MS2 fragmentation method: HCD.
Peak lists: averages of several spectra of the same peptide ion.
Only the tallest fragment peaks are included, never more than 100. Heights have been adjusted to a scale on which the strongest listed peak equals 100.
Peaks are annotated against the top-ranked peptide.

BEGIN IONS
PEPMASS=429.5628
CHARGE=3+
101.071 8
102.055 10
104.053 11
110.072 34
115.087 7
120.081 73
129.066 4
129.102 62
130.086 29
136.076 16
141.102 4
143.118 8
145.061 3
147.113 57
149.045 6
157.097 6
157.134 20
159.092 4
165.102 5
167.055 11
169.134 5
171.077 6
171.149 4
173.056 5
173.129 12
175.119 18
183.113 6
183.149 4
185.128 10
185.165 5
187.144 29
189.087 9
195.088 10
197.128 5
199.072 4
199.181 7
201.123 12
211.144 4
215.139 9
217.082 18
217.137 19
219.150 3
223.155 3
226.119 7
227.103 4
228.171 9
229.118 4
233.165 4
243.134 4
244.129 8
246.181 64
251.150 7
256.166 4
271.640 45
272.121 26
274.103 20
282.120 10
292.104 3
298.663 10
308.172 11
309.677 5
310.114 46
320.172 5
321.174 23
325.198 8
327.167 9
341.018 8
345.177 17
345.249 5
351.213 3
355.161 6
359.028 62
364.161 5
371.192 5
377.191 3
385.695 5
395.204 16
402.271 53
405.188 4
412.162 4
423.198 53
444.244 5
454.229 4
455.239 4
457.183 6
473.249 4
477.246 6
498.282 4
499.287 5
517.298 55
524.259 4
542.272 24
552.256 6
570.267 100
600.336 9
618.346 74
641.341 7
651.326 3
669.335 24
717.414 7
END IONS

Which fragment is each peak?
570.267,b5
618.346,y6
120.081,imm(F)
246.181,y2
129.102,y1-H2O
147.113,y1
517.298,y5
402.271,y4
423.198,b4
310.114,b3
110.072,imm(H)
130.086,y1-NH3
272.121,int(DGV)
542.272,a5
669.335,b6
274.103,int(TDG)
217.082,int(TD)
395.204,a4
201.123,int(VT)
173.129,y3++
308.172,int(GHL)
282.120,a3
195.088,int(GH)
228.171,y2-H2O
189.087,int(TD-CO)
600.336,y6-H2O
641.341,a6
717.414,y7
251.150,int(HL)
552.256,b5-H2O
157.097,int(GV)
183.113,int(VT-H2O)
345.249,y3
173.056,b2
385.695,b7++
371.192,int(DGVV)
309.677,y6++
499.287,y5-H2O
405.188,b4-H2O
256.166,int(GVV)
455.239,int(GHLF)
199.072,int(TD-H2O)
651.326,b6-H2O
145.061,a2
292.104,b3-H2O
223.155,int(HL-CO)

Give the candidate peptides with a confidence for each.
N[Deamidated]GHLFVTDGVVK
Confidence: 99%

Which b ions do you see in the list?
b2, b3, b4, b5, b6 and b7.

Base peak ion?
m/z 570.267: b5, the first 5 residues (NGHLF), charge 1+.

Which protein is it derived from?
Queuine tRNA-ribosyltransferase (tgt, P0A847), residues 274 to 285.

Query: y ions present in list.
y1, y2, y3, y4, y5, y6 and y7.